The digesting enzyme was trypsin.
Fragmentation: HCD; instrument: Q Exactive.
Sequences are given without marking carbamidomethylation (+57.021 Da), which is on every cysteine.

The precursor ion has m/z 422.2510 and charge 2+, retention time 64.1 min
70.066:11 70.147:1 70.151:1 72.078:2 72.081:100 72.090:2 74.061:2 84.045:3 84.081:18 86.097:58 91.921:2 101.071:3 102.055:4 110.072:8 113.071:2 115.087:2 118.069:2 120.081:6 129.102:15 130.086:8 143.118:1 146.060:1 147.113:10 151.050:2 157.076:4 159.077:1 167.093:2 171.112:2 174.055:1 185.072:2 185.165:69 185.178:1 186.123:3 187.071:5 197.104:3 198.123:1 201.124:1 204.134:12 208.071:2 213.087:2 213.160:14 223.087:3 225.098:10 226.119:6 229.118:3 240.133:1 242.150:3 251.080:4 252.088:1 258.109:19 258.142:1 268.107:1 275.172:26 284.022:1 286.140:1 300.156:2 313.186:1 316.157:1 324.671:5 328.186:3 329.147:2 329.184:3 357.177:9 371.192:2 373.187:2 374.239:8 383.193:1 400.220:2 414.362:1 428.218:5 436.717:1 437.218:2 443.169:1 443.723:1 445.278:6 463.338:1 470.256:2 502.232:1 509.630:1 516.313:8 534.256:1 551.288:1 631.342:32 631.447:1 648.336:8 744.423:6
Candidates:
1. VLDAALGGK (confidence 99%)
Modified residues: none | Formula: C37H66N10O12 | Calculated mass: 842.4862 Da | Error: +1.5 ppm | Share of listed intensity explained: 70% | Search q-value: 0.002 | Measured neutral mass: 842.487 Da | Stretches of unproven order: L6-G7
Peak assignments:
ion	m/z
y1+	147.113
y2+	204.134
y4+	374.239
y5+	445.278
y6+	516.313
y7+	631.342
y8+	744.423
b2+	213.160
b3+	328.186
b5+	470.256
y1-H2O+	129.102
y1-NH3+	130.086
y2-H2O+	186.123
a2+	185.165
LG-CO internal	143.118
DA-CO internal	159.077
LG internal	171.112
DA internal	187.071
LD-CO internal	201.124
LD internal	229.118
ALG internal	242.150
DAA internal	258.109
LDA internal	300.156
AALG internal	313.186
LDAA internal	371.192
immonium V	72.081
immonium K-NH3	84.081
immonium L/I	86.097